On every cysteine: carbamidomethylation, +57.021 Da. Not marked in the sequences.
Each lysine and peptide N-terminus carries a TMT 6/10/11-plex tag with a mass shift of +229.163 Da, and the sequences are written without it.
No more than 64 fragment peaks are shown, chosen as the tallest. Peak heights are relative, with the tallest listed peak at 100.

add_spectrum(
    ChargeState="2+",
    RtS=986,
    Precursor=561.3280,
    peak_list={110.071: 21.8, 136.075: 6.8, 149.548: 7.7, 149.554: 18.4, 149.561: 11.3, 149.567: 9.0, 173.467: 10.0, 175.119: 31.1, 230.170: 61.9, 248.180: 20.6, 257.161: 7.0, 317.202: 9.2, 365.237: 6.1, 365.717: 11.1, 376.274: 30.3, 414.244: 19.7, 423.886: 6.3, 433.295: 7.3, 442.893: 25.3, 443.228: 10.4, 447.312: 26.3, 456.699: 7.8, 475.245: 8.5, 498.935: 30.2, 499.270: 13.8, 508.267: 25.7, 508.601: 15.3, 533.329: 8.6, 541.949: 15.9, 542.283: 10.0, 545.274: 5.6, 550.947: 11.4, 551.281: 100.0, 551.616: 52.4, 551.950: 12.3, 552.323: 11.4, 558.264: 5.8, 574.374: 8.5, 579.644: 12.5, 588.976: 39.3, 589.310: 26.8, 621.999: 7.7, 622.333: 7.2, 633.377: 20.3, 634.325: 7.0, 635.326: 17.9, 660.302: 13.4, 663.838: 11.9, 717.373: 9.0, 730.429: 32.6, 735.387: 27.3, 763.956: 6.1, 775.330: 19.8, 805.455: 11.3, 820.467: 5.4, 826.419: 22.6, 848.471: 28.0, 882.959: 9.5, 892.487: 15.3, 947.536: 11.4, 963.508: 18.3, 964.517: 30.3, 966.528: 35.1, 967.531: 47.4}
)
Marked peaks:
| m/z | ion |
|---|---|
| 175.119 | y1 +R |
| 805.455 | y7 |
| 317.202 | b1 +S |
| 735.387 | b5 |
| 848.471 | b6 +L |
| 947.536 | b7 +V |
| 257.161 | y2-NH3 |
| 730.429 | y6-H2O |
| 365.717 | y6-H2O(2+) |
| 717.373 | b5-H2O |
| 552.323 | precursor-H2O(2+) |
| 136.075 | imm. Y |
| 230.170 | intact tag |
Rank 1: SGPYTLVR
Confidence: very likely
Modified residues: only the fixed ones | Intensity explained: 22% | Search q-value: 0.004 | Protein: Inositol or phosphatidylinositol phosphatase-like protein (CTHT_0007930, G0RZX1) | Position in protein: 170-177 | Residues whose order the peaks leave open: G2-T5

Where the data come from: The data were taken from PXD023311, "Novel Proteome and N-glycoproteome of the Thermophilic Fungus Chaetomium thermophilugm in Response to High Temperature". The sample was obtained from Thermochaetoides thermophila. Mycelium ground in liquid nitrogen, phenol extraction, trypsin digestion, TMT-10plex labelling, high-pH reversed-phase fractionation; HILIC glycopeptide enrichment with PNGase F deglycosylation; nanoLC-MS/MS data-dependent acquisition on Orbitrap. Sample conditions: strain: CGMCC 3.17990; material: mycelium; medium: CCM medium; time: 3 days growth; temperature: 30, 50 and 55 °C mixed in one TMT set; fraction: 4. The peptides result from digestion with trypsin. Acquisition details: instrument Q Exactive Plus, fragmentation HCD.